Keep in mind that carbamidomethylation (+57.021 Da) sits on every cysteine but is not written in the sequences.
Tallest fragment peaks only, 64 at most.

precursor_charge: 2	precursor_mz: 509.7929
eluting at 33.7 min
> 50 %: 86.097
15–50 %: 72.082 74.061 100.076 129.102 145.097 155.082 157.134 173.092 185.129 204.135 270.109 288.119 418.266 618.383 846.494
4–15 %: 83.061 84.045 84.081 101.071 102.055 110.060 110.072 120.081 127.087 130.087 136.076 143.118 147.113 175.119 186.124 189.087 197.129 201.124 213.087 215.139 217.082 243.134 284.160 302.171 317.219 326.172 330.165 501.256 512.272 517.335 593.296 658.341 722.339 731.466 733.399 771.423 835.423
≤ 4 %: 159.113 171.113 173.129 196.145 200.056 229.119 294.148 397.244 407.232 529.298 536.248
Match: ATDLTVTIGK
Match probability: 99%
Theoretical neutral mass: 1017.5706 Da
Matched intensity: 68%
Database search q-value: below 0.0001
From protein: Do family serine endopeptidase (H16_A3401, Q0K6A2)
Protein positions: 373-382
Measured neutral mass: 1017.571 Da
Stretches of unproven order: A1-T2
Fragment ions:
147.113 y1 +K
204.135 y2 +G
317.219 y3 +I
418.266 y4 +T
517.335 y5 +V
618.383 y6 +T
731.466 y7 +L
846.494 y8 +D
173.092 b2 +AT
288.119 b3 +D
129.102 y1-H2O
130.087 y1-NH3
186.124 y2-H2O
155.082 b2-H2O
270.109 b3-H2O
145.097 a2
143.118 internal-IG-CO
171.113 internal-IG
173.129 internal-TV-CO
189.087 internal-TD-CO
197.129 internal-LT-H2O
201.124 internal-TV
215.139 internal-LT
217.082 internal-TD
229.119 internal-DL
284.160 internal-TVT-H2O
302.171 internal-TVT
330.165 internal-TDL
72.082 V immonium
74.061 T immonium
84.081 K-NH3 immonium
86.097 L/I immonium

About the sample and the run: The sample comes from Cupriavidus necator H16. Sample conditions: strain: H16 (DSM 428); genome: GCA_000009285.2; material: whole cells; setting: chemostat steady state; medium: minimal medium, ammonium limitation (fructose carbon source); dilution rate: 0.25 per hour. The proteins underwent trypsin digestion. The instrument in this experiment was Q Exactive HF; ions were fragmented by HCD.